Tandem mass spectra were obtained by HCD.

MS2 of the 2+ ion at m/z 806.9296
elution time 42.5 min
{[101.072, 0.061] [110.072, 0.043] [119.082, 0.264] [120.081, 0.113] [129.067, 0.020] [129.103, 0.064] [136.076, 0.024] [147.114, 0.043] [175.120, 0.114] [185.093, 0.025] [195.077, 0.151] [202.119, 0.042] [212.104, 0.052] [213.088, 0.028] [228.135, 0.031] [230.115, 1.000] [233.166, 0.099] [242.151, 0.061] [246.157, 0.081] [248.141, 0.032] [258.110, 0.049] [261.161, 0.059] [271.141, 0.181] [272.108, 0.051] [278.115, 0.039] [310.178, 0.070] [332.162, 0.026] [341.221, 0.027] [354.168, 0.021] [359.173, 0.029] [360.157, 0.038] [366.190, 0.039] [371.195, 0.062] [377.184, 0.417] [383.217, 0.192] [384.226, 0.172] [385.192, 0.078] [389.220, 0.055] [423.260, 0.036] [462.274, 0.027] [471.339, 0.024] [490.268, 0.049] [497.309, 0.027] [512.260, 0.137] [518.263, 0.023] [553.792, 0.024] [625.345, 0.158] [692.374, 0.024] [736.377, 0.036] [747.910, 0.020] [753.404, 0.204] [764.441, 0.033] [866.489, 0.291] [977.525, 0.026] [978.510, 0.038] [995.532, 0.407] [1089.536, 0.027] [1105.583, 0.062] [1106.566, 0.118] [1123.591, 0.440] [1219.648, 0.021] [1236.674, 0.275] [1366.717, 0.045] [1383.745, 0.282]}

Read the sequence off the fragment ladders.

A neutral mass of 1611.845 Da follows from the precursor at m/z 806.9296 with charge 2+.

y ions in order from the C-terminus, measured from water plus a proton (19.018):
y1 175.120: +156.102 = R
y2 246.157: +71.037 = A
y3 383.217: +137.060 = H
y4 512.260: +129.043 = E
y5 625.345: +113.085 = L/I
y6 753.404: +128.059 = Q
y7 866.489: +113.085 = L/I
y8 995.532: +129.043 = E
y9 1123.591: +128.059 = Q
y10 1236.674: +113.083 = L/I
y11 1383.745: +147.071 = F
Gap between the last y ion and the whole peptide (MH+): 229.11 = maybe Q + T; order not shown

b ions in order from the N-terminus, measured from a proton (1.007):
b2 230.115: +229.108 = maybe Q + T; order not shown
b3 377.184: +147.069 = F
b4 490.268: +113.084 = L/I

Together the steps give (229.108 Da)FLQELQLEHAR, with each open stretch written as its mass. Mass does not tell L from I, so L stands for either.

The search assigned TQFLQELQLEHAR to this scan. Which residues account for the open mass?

229.108 = TQ (calculated 229.106)
Total: 1611.837 Da calculated, 1611.845 Da from the precursor.

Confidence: high, 99%
Assignments:
imm. Q	101.072
imm. H	110.072
imm. F	120.081
y1+	175.120
a2+	202.119
b2-H2O+	212.104
b2-NH3+	213.088
b2+	230.115
int FL-CO	233.166
int LQ	242.151
y2+	246.157
int QE	258.110
int FL	261.161
b3-H2O+	359.173
b3-NH3+	360.157
y3-NH3+	366.190
int LQE	371.195
b3+	377.184
y3+	383.217
int QFL	389.220
a4+	462.274
b4+	490.268
y4+	512.260
int FLQE	518.263
y5+	625.345
y11++	692.374
y6-NH3+	736.377
y6+	753.404
y7+	866.489
y8-H2O+	977.525
y8-NH3+	978.510
y8+	995.532
y9-H2O+	1105.583
y9-NH3+	1106.566
y9+	1123.591
y10-NH3+	1219.648
y10+	1236.674
y11-NH3+	1366.717
y11+	1383.745